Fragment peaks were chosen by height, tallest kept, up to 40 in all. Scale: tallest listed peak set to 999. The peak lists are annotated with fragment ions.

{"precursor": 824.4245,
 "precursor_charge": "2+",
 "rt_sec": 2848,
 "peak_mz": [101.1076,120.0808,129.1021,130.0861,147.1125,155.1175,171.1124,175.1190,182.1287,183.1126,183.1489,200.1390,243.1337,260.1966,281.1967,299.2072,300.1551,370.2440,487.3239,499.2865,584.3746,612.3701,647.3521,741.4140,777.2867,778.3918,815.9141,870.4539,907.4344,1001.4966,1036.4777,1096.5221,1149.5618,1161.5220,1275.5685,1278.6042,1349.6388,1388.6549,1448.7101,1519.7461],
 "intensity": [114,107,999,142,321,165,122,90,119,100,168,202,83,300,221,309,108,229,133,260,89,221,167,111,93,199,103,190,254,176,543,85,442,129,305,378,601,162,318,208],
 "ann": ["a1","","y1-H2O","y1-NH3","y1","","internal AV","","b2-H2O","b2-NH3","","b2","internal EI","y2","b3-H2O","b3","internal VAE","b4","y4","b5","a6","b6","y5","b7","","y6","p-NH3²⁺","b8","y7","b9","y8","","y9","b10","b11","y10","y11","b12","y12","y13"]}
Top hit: KAVAEIEEMC(+57.02)NILK
Confidence in the match: very high
Modified residues: carbamidomethylation on C10
Molecular formula: C70H122N18O23S2
Monoisotopic mass: 1646.8372 Da
Error: -1.6 ppm
Matched intensity: 92%
Bond coverage: 13 of 13
Protein match: Glycine amidinotransferase, mitochondrial (GATM, P50440)

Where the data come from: Sample from Homo sapiens. The sample: material: right atrium biopsy; clinical group: mitral valve regurgitation; fraction: 3. Cleavage enzyme: trypsin. Spectra from Q Exactive, fragmentation method HCD.